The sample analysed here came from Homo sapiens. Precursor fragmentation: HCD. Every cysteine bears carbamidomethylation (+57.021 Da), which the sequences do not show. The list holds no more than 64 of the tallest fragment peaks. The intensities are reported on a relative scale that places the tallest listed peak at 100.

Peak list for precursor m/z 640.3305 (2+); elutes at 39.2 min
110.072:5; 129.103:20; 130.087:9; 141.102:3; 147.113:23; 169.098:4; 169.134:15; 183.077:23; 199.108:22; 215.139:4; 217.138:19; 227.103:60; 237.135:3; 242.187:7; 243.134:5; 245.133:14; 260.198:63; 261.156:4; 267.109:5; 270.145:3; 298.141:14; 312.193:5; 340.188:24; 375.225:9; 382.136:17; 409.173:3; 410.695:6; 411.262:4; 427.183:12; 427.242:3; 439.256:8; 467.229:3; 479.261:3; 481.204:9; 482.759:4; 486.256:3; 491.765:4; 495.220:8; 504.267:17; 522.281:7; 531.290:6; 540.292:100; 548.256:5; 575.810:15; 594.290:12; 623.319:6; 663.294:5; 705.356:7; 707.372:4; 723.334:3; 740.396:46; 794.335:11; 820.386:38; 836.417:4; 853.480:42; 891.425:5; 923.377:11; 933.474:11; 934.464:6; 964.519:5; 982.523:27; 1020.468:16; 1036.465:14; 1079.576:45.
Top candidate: (ac)-SAPEIVHEDLK - 0.99
Mods: acetylation on the N-terminus | Chemical formula: C56H90N14O20 | Backbone bonds with an ion: 9 of 10 | Source protein: Cyclin-dependent kinase 16 (CDK16, Q00536) | Species: Homo sapiens | Neutral mass: 1278.646 Da
Interpreted peaks:
m/z 147.113: y1
m/z 260.198: y2
m/z 375.225: y3
m/z 504.267: y4
m/z 740.396: y6
m/z 853.480: y7
m/z 427.242: y7^2
m/z 982.523: y8
m/z 491.765: y8^2
m/z 1079.576: y9
m/z 540.292: y9^2
m/z 575.810: y10^2
m/z 298.141: b3
m/z 427.183: b4
m/z 1020.468: b9
m/z 129.103: y1-H2O
m/z 130.087: y1-NH3
m/z 242.187: y2-H2O
m/z 486.256: y4-H2O
m/z 623.319: y5-H2O
m/z 964.519: y8-H2O
m/z 482.759: y8-H2O^2
m/z 531.290: y9-H2O^2
m/z 183.077: b2-H2O
m/z 409.173: b4-H2O
m/z 270.145: a3
m/z 141.102: internal AP-CO
m/z 169.098: internal AP
m/z 199.108: internal PE-CO
m/z 215.139: internal EI-CO
m/z 227.103: internal PE
m/z 237.135: internal VH
m/z 243.134: internal EI
m/z 267.109: internal HE
m/z 340.188: internal PEI
m/z 382.136: internal HED
m/z 439.256: internal PEIV
m/z 479.261: internal EIVH
m/z 481.204: internal VHED
m/z 495.220: internal HEDL
m/z 705.356: internal PEIVHE
m/z 110.072: H immonium